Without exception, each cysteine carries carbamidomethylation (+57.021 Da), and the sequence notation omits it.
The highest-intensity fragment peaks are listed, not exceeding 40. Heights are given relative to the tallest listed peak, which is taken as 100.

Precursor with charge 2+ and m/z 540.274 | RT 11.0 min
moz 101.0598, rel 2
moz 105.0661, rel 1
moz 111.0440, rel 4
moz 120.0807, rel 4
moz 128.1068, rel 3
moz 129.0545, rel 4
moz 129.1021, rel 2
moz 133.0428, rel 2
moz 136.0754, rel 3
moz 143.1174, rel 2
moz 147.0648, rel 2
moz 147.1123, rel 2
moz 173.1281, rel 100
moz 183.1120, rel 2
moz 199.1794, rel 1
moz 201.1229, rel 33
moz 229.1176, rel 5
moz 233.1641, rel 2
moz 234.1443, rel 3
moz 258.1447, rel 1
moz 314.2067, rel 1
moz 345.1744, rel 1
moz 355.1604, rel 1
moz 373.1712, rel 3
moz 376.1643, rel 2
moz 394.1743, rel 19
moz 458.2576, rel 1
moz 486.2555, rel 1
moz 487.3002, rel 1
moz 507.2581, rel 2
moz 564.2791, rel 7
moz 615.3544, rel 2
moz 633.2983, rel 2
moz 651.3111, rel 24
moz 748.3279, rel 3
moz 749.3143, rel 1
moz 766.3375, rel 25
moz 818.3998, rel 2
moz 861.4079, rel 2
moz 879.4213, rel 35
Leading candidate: SILDSGICSK [confident]
Mods: only the fixed ones
Chemical formula: C44H78N12O17S
Matched intensity: 88%
Backbone bonds with an ion: 8 of 9
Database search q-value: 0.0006
Protein: Uncharacterized protein (DDB_G0285359, Q54NB5)
Taxon: Dictyostelium discoideum
Identified fragments:
moz 101.0598, rel 2, assignment ?
moz 105.0661, rel 1, assignment ?
moz 111.0440, rel 4, assignment ?
moz 120.0807, rel 4, assignment ?
moz 128.1068, rel 3, assignment ?
moz 129.0545, rel 4, assignment ?
moz 129.1021, rel 2, assignment y1-H2O
moz 133.0428, rel 2, assignment immonium C(cam)
moz 136.0754, rel 3, assignment ?
moz 143.1174, rel 2, assignment ?
moz 147.0648, rel 2, assignment ?
moz 147.1123, rel 2, assignment y1
moz 173.1281, rel 100, assignment a2
moz 183.1120, rel 2, assignment b2-H2O
moz 199.1794, rel 1, assignment ?
moz 201.1229, rel 33, assignment b2
moz 229.1176, rel 5, assignment int. LD
moz 233.1641, rel 2, assignment ?
moz 234.1443, rel 3, assignment y2
moz 258.1447, rel 1, assignment int. SGI
moz 314.2067, rel 1, assignment b3
moz 345.1744, rel 1, assignment ?
moz 355.1604, rel 1, assignment ?
moz 373.1712, rel 3, assignment int. LDSG
moz 376.1643, rel 2, assignment y3-H2O
moz 394.1743, rel 19, assignment y3
moz 458.2576, rel 1, assignment ?
moz 486.2555, rel 1, assignment ?
moz 487.3002, rel 1, assignment ?
moz 507.2581, rel 2, assignment y4
moz 564.2791, rel 7, assignment y5
moz 615.3544, rel 2, assignment ?
moz 633.2983, rel 2, assignment y6-H2O
moz 651.3111, rel 24, assignment y6
moz 748.3279, rel 3, assignment y7-H2O
moz 749.3143, rel 1, assignment y7-NH3
moz 766.3375, rel 25, assignment y7
moz 818.3998, rel 2, assignment ?
moz 861.4079, rel 2, assignment y8-H2O
moz 879.4213, rel 35, assignment y8

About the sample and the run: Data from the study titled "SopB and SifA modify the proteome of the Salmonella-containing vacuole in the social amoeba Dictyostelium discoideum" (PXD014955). The study's record names Dictyostelium discoideum and Salmonella enterica subsp. enterica serovar Typhimurium str. 14028S. Experimental condition: fraction: gel slice 1. The proteins had been digested by trypsin. Peptides were fragmented with HCD and the spectra were recorded on Q Exactive.